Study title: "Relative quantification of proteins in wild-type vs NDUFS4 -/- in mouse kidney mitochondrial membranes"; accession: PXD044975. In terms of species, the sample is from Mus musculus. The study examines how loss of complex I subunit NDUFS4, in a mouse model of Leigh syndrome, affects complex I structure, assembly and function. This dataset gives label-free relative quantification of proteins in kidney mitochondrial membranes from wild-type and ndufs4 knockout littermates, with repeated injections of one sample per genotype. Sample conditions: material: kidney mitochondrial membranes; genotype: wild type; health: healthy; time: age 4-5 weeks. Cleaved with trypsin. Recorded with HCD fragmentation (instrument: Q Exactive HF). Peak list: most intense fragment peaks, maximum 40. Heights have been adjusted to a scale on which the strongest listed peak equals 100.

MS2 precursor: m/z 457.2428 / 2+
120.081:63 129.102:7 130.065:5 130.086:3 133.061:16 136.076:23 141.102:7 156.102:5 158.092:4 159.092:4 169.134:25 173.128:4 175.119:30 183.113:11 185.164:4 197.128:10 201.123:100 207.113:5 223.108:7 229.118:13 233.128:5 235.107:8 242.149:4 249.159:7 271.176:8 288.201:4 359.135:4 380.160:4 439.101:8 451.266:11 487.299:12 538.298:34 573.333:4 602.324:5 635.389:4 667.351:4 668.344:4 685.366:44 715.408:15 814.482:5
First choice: DLFSYIR
Confidence in the match: almost certain, 99%
Modified residues: none | Monoisotopic mass: 912.4705 Da | Precursor mass error: +0.6 ppm | Intensity explained: 66% | Backbone bonds with an ion: 5 of 6 | Protein: Amino acid transporter heavy chain SLC3A2 (Slc3a2, P10852) | Protein's organism: Mus musculus | Termini: one end was not made by the enzyme | Residues whose order the peaks leave open: D1-L2
Interpreted peaks:
120.081 63 immonium F
129.102 7 ?
130.065 5 ?
130.086 3 ?
133.061 16 ?
136.076 23 immonium Y
141.102 7 ?
156.102 5 ?
158.092 4 y1-NH3
159.092 4 ?
169.134 25 ?
173.128 4 ?
175.119 30 y1
183.113 11 ?
185.164 4 ?
197.128 10 ?
201.123 100 a2
207.113 5 internal FS-CO
223.108 7 ?
229.118 13 b2
233.128 5 ?
235.107 8 internal FS
242.149 4 ?
249.159 7 ?
271.176 8 y2-NH3
288.201 4 y2
359.135 4 ?
380.160 4 ?
439.101 8 ?
451.266 11 y3
487.299 12 ?
538.298 34 y4
573.333 4 ?
602.324 5 ?
635.389 4 ?
667.351 4 y5-H2O
668.344 4 y5-NH3
685.366 44 y5
715.408 15 ?
814.482 5 ?